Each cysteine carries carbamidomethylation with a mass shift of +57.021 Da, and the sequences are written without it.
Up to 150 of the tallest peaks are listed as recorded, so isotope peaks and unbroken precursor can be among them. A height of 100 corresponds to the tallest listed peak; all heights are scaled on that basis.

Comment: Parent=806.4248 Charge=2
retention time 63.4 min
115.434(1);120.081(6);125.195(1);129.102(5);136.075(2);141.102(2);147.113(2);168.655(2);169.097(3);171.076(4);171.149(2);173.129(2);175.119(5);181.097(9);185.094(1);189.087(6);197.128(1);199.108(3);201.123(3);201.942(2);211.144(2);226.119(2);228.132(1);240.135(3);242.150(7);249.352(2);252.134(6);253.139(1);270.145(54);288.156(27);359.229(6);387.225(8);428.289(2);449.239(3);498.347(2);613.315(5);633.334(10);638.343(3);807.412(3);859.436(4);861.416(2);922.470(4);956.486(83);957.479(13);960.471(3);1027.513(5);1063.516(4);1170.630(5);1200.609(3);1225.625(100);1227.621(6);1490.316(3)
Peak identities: 120.081 immonium F; 141.102 internal AP-CO; 169.097 internal AP; 171.076 b2-H2O; 173.129 internal TV-CO; 175.119 y1; 181.097 internal PT-H2O; 189.087 b2; 197.128 internal VP; 199.108 internal PT; 201.123 internal TV; 270.145 b3-H2O; 288.156 b3; 359.229 a4; 387.225 b4; 613.315 y11(2+); 633.334 y5; 638.343 b7-H2O; 859.436 y7; 956.486 y8; 1027.513 y9; 1225.625 y11
Proposed sequence: STVVPTAPPEPVFDR
Estimated probability: 99%
Modifications: none; Molecular formula: C73H114N18O23; Monoisotopic mass: 1610.8304 Da; Bond coverage: 8 of 14; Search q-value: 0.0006; Neutral mass: 1610.835 Da

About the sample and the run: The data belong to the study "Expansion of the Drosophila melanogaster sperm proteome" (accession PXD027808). Organism: Drosophila melanogaster. Proteomic analysis of sperm isolated from seminal vesicles of Drosophila melanogaster males to expand the sperm proteome. Sperm came from 7-day-old virgin and mated males, about 300 males pooled per replicate, with two biological replicates per condition planned. Sample conditions: strain: w1118; material: sperm from seminal vesicles; time: 7 days old; medium: cornmeal medium. Proteins were digested with trypsin. The peptides were measured on Q Exactive.